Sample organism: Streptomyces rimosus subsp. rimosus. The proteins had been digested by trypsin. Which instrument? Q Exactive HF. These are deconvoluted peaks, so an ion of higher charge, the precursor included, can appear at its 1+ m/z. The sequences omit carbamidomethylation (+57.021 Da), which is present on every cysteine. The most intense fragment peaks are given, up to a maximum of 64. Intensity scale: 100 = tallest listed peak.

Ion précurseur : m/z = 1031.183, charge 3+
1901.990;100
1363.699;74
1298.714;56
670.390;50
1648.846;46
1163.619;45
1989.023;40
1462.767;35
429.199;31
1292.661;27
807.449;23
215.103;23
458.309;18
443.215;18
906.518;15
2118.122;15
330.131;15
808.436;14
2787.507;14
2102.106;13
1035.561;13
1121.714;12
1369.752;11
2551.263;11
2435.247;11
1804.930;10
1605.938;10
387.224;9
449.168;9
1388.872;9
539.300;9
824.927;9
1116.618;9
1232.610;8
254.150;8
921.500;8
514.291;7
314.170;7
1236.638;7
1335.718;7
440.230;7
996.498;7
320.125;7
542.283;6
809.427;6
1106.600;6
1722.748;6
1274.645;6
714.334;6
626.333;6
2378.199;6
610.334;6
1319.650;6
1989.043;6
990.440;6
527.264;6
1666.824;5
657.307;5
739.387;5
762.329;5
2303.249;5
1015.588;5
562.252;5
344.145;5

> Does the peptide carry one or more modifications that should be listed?
The answer is no.

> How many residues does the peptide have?
It contains 29 residues.

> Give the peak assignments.
458.309 is y4, 670.390 is y6, 807.449 is y7, 906.518 is y8, 1035.561 is y9, 1106.600 is y10, 1163.619 is y11, 1292.661 is y12, 1363.699 is y13, 1462.767 is y14, 1648.846 is y15, 824.927 is y15(2+), 1804.930 is y17, 1901.990 is y18, 1989.023 is y19, 2102.106 is y20, 2378.199 is y22, 2435.247 is y23, 215.103 is b2, 314.170 is b3, 429.199 is b4, 542.283 is b5, 657.307 is b6, 714.334 is b7, 990.440 is b9, 1274.645 is y12-18, 514.291 is a5, 254.150 is PGV internal, 320.125 is DGF internal, 330.131 is DVD internal, 344.145 is DID internal, 440.230 is PGVW internal, 443.215 is DVDI internal, 449.168 is DGFE internal, 539.300 is PGVWV internal, 610.334 is PGVWVA internal

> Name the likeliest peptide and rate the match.
VDVDIDGFEISPGVWVAEGAEVHPDAVLR
Conf.: 0.99

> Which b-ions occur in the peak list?
b2, b3, b4, b5, b6, b7 and b9.

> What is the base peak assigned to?
m/z 1901.990 = y18; the last 18 residues (PGVWVAEGAEVHPDAVLR), charge 1+.

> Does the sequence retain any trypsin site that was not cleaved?
No site was missed.